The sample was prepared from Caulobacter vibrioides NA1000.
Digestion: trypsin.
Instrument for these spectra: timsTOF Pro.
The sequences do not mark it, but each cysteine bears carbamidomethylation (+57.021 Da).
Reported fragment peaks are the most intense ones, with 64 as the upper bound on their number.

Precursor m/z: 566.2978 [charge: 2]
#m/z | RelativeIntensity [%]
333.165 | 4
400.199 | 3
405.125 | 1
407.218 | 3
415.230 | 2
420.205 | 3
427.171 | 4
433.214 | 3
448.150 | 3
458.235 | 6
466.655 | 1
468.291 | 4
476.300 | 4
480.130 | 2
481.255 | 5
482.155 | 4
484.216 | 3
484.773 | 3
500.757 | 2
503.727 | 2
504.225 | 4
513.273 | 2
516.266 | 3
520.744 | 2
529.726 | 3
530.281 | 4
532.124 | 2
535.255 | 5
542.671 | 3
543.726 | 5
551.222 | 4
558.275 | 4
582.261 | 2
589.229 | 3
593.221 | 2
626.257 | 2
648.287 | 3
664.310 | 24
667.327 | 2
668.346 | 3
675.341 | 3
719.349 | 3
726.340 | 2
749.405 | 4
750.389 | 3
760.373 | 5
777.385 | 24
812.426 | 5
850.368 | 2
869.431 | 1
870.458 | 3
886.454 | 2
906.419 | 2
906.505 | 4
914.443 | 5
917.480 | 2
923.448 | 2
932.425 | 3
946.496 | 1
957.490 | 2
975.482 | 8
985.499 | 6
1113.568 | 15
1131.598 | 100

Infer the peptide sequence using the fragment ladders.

The 2+ precursor at m/z 566.2978 corresponds to a neutral mass of 1130.581 Da.

y series, C-terminal residue first, counted from water plus a proton (19.018):
y? 468.291: +449.273 = a gap, left open
y? 812.426: +344.135 = a gap, left open
y? 975.482: +163.056 = Y
From the last y ion to the whole peptide (MH+): 156.11 = R

In the b series, reading runs from the N-terminus and begins at a proton (1.007):
b? 535.255: +534.248 = a gap, left open
b? 664.310: +129.055 = E
b? 777.385: +113.075 = L/I
b? 914.443: +137.058 = H
b? 985.499: +71.056 = A
Remaining mass between the last b ion and MH+ - H2O: 128.08 = K

Joining the ladders at b 535.255 and y 812.426: 215.09 = possibly N + T, or Q + S

That gives RY[gap 215.09]ELHAK; these steps do not settle the rest. L stands for leucine or isoleucine, which have the same mass.

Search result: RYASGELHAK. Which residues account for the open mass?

- ASG: calculated 215.091, observed 215.09
Peptide mass: 1130.583 Da (calculated).

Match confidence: very high, 99%
Fragment matches: y(4) (468.291), y(8) (812.426), y(9) (975.482), b(5) (535.255), b(6) (664.310), b(7) (777.385), b(8) (914.443), b(9) (985.499), y(9)-H2O (957.490), b(7)-NH3 (760.373), a(8) (886.454)